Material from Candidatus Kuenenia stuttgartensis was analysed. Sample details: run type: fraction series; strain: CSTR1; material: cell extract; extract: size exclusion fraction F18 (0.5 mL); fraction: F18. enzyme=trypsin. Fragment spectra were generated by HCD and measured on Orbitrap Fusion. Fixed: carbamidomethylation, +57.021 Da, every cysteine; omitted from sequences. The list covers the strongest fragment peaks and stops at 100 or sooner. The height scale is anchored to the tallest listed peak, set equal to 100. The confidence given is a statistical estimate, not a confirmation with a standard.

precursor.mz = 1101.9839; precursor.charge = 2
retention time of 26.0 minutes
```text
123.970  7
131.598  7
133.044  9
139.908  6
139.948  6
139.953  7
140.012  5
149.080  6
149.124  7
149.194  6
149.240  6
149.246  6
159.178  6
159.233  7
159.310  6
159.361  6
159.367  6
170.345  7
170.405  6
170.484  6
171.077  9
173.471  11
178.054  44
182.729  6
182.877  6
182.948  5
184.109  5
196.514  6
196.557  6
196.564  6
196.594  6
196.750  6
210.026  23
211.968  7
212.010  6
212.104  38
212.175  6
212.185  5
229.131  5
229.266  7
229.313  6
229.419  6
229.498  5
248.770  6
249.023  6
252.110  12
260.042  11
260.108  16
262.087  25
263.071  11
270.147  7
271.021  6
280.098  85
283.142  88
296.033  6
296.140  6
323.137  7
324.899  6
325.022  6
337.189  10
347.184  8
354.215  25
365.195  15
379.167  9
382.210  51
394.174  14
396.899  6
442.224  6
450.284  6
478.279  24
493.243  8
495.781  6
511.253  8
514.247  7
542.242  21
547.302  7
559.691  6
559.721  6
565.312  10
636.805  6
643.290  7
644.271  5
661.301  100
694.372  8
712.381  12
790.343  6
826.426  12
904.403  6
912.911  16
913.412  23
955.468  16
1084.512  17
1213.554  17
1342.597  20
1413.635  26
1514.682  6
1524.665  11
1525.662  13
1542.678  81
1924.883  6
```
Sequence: HNLLSFNEEEEAEPNAVCT
Confidence in the match: 0.99
Calculated monoisotopic mass: 2201.9535 Da
Precursor error: -0.1 ppm
Bonds covered: 14 of 18
Termini: one end was not made by the enzyme
Peak identities: y2 = 280.098, y3 = 379.167, y6 = 661.301, y7 = 790.343, b2 = 252.110, b3 = 365.195, b4 = 478.279, b5 = 565.312, b6 = 712.381, b7 = 826.426, b8 = 955.468, b9 = 1084.512, b10 = 1213.554, b11 = 1342.597, b12 = 1413.635, b13 = 1542.678, b16++ = 912.911, y2-H2O = 262.087, y6-H2O = 643.290, y6-NH3 = 644.271, b3-H2O = 347.184, b5-H2O = 547.302, b6-H2O = 694.372, b13-H2O = 1524.665, b13-NH3 = 1525.662, b16-NH3++ = 904.403, a4 = 450.284, a13 = 1514.682, internal PN-CO = 184.109, internal PN = 212.104, internal VC = 260.108, internal PNA = 283.142, internal PNAV = 382.210, internal PNAVC = 542.242, C(cam) immonium = 133.044, b16++ isotope = 913.412